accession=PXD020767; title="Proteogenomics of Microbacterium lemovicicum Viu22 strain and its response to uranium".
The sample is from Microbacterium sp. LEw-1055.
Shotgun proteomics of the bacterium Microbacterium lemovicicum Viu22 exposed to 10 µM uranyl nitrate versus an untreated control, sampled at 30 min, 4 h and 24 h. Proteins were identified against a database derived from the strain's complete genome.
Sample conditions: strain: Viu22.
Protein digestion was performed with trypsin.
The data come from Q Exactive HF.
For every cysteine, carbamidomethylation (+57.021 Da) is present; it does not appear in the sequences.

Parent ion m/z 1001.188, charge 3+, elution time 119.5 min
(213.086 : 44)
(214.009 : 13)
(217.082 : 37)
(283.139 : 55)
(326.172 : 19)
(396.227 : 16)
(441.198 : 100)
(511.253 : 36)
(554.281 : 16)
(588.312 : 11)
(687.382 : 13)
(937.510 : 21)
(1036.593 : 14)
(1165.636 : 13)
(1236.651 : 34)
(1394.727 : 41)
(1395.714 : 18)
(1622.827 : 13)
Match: TDTPDLDIIPANIDLSAAEVHLVNEVAR, strong, 90%
PTMs: none; Elemental formula: C130H213N35O46; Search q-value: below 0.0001; Neutral mass: 3000.542 Da; Order not shown by the fragments: T1-D2, T3-I13, D14-L15, S16-A17, H21-L22, N24-R28
Ion assignments: 217.082 b2; 283.139 PAN internal; 326.172 PDL internal; 396.227 IPAN internal; 441.198 PDLD internal; 511.253 PANID internal; 554.281 PDLDI internal; 588.312 y5; 687.382 y6; 937.510 y8; 1036.593 y9; 1165.636 y10; 1236.651 y11; 1394.727 y13; 1622.827 y15